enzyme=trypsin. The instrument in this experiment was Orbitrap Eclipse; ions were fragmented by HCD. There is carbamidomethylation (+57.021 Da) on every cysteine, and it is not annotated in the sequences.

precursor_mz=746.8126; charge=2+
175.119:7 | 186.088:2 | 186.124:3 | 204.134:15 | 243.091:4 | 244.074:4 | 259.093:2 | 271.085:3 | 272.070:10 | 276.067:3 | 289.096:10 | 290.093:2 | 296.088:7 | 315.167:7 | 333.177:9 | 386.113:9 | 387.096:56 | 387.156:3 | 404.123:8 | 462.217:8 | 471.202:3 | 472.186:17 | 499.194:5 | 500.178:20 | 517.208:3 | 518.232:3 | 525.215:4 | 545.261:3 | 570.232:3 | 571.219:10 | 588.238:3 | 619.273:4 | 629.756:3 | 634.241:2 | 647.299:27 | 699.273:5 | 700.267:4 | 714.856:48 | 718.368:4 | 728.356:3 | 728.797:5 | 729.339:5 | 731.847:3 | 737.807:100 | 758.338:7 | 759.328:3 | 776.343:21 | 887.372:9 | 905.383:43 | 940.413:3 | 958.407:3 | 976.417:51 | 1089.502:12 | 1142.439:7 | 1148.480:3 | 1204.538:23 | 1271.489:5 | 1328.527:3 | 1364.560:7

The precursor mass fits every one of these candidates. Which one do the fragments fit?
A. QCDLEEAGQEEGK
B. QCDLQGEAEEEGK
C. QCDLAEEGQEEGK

C - QCDLAEEGQEEGK.

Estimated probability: 99%
Peak labels: y2 (204.134), y3 (333.177), y4 (462.217), y6 (647.299), y7 (776.343), y8 (905.383), y9 (976.417), y10 (1089.502), y10²⁺ (545.261), y11 (1204.538), y12 (1364.560), b2 (289.096), b3 (404.123), b4 (517.208), b5 (588.238), y2-H2O (186.124), y3-H2O (315.167), y7-H2O (758.338), y8-H2O (887.372), y9-H2O (958.407), b2-H2O (271.085), b2-NH3 (272.070), b3-H2O (386.113), b3-NH3 (387.096), b4-H2O (499.194), b4-NH3 (500.178), b5-H2O (570.232), b5-NH3 (571.219), b6-H2O (699.273), b6-NH3 (700.267), b10-H2O (1142.439), b11-H2O (1271.489), p-H2O²⁺ (737.807), int(GQ) (186.088), int(EE) (259.093)